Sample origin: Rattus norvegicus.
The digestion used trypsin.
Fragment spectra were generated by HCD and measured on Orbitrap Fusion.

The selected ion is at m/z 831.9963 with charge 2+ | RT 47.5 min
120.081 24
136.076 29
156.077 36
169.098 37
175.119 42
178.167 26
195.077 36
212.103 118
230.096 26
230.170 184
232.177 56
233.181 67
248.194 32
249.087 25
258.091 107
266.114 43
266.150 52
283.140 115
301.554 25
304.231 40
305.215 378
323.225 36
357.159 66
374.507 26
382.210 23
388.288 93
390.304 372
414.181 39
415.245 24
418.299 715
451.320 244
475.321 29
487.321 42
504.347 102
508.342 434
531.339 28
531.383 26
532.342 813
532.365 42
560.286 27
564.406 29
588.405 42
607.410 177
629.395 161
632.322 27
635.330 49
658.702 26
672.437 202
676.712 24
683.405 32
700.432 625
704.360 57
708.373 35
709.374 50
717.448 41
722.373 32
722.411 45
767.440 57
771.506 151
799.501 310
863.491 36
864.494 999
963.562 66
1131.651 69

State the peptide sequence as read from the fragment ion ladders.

The precursor at m/z 831.9963, charge 2+, has a neutral mass of 1661.978 Da.

Reading the y ions from the C-terminus, with water plus a proton (19.018) as the start:
y1 451.320: +432.302 = K(+304.21)
y2 508.342: +57.022 = G
y3 607.410: +99.068 = V
y4 767.440: +160.030 = C(+57.02)
y5 864.494: +97.054 = P
y6 963.562: +99.068 = V
y8 1131.651: +168.089 = tentatively A + P, order unknown
Subtract the last y ion from the whole peptide (MH+): 531.33 = tentatively A + R, or L/I + N, or Q + V, after taking off the terminal +304.21, order unknown

Reading the b ions from the N-terminus, with a proton (1.007) as the start:
b1 418.299: +417.292 = L/I with the terminal +304.21
b2 532.342: +114.043 = N
b3 629.395: +97.053 = P
b4 700.432: +71.037 = A
b5 799.501: +99.069 = V

[TMTpro]-LNPAVPC[Carbamidomethyl]VGK[TMTpro] matches; calculated mass 1661.978 Da. Note that the steps do not separate L from I.

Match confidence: firm, 99%
Fragment ions: {"169.098": "internal PA", "212.103": "internal NP", "230.096": "internal PC[Carbamidomethyl]-CO", "258.091": "internal PC[Carbamidomethyl]", "283.140": "internal NPA", "305.215": "whole tag", "357.159": "internal VPC[Carbamidomethyl]", "382.210": "internal NPAV", "390.304": "a1", "414.181": "internal PC[Carbamidomethyl]VG", "418.299": "b1", "451.320": "y1", "504.347": "a2", "508.342": "y2", "532.342": "b2", "607.410": "y3", "629.395": "b3", "672.437": "a4", "683.405": "b4-NH3", "700.432": "b4", "767.440": "y4", "771.506": "a5", "799.501": "b5", "864.494": "y5", "963.562": "y6", "1131.651": "y8"}